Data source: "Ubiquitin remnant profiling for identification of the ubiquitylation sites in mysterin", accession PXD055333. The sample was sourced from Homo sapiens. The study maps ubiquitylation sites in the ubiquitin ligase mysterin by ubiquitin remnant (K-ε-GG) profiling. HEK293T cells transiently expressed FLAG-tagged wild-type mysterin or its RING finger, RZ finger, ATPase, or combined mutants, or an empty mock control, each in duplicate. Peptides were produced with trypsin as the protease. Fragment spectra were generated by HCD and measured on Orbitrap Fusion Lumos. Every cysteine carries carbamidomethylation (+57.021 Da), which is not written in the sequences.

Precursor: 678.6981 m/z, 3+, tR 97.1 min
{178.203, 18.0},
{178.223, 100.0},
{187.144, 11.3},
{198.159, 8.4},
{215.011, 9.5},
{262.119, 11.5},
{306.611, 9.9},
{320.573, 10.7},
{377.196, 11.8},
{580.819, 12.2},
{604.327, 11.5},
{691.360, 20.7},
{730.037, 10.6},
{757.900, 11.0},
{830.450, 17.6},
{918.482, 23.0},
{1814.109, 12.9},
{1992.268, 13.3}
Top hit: GFGIGSEILK[GG]NLSQVAMR, probable
PTMs: a diglycine remnant of ubiquitin on K10; Calculated mass: 2033.0728 Da; Precursor error: -0.2 ppm; Bond coverage: 7 of 17; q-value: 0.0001; Source protein: Diamine acetyltransferase 1 (SAT1, P21673); Protein positions: 102-119; Measured neutral mass: 2033.072 Da; Stretches of unproven order: G1-G3, G5-L9, N11-L12, Q14-V15, A16-R18
Fragment annotation:
377.20: y3
604.33: y5
691.36: y6
918.48: y8
580.82: y9 2+
830.45: y14 2+
262.12: b3